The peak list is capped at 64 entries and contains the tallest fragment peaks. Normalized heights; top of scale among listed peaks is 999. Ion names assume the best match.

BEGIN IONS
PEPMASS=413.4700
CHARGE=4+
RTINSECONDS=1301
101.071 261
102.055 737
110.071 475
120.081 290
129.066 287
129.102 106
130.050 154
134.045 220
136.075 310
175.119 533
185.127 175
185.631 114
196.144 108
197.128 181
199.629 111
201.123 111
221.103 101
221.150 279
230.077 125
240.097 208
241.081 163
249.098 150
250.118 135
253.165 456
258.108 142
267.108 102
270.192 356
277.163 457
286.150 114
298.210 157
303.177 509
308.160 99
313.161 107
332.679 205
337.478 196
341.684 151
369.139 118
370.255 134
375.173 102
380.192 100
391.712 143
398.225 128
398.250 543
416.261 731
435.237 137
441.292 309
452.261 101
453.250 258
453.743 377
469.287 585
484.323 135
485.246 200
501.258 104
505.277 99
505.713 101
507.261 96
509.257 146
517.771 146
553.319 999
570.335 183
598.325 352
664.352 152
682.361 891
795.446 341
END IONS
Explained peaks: 175.119 = y1 +R, 303.177 = y2 +Q, 416.261 = y3 +L, 553.319 = y4 +H, 277.163 = y4^2, 682.361 = y5 +E, 341.684 = y5^2, 795.446 = y6 +I, 398.225 = y6^2, 270.192 = b2 +IR, 398.250 = b3 +Q, 199.629 = b3^2, 469.287 = b4 +A, 598.325 = b5 +E, 286.150 = y2-NH3, 664.352 = y5-H2O, 332.679 = y5-H2O^2, 453.743 = y7-H2O^2, 253.165 = b2-NH3, 452.261 = b4-NH3, 370.255 = a3, 441.292 = a4, 570.335 = a5, 249.098 = internal EH-H2O, 267.108 = internal EH, 380.192 = internal IEH, 485.246 = internal RQAE, 101.071 = imm(Q), 102.055 = imm(E), 110.071 = imm(H)
Sequence: IRQAEEQ[Deamidated]IEHLQR - likely; IRQAEEQIEHLQR picked at isotope +1 - long shot
Source protein: E3 ubiquitin-protein ligase BRE1B (RNF40, O75150)
Protein positions: 730-742
Protein's organism: Homo sapiens

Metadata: Material from Homo sapiens was analysed. Sample details: strain: HEK293; material: cells; extract: total proteome; method: SILAC labelling; fraction: 05. Proteolysis was carried out with trypsin. Fragmentation method: HCD.